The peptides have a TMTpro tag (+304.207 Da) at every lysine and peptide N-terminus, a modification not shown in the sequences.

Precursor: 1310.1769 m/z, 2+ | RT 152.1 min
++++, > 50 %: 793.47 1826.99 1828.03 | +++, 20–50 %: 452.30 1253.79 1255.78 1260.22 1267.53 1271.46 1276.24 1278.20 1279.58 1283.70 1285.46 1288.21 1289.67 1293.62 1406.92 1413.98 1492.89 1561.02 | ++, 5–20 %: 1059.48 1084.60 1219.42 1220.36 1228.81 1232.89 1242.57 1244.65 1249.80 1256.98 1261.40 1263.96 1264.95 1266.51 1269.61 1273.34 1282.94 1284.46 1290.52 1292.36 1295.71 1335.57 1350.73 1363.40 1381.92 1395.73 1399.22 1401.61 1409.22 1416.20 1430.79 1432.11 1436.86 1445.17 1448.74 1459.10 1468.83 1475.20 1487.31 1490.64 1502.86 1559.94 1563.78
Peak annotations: 1430.79 y13 | 1826.99 y17 | 1084.60 y20(2+) +PED | 452.30 b1 +F | 793.47 b4 +PED | 1283.70 y12-18 | 1828.03 y17+i
Candidate peptides:
- FPEDGPELEEILTQLATADAR - weak, 60%
Observed mass: 2618.339 Da

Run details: The material is from Homo sapiens. Conditions of this sample: strain: HEK293T; material: cultured cells; extract: AHA-labelled newly synthesized proteins, streptavidin enrichment. Peptides were generated by digestion with trypsin. Spectra were acquired by CID fragmentation; the instrument was Orbitrap Fusion Lumos. Low-resolution MS/MS; allow 0.5 m/z on fragment masses.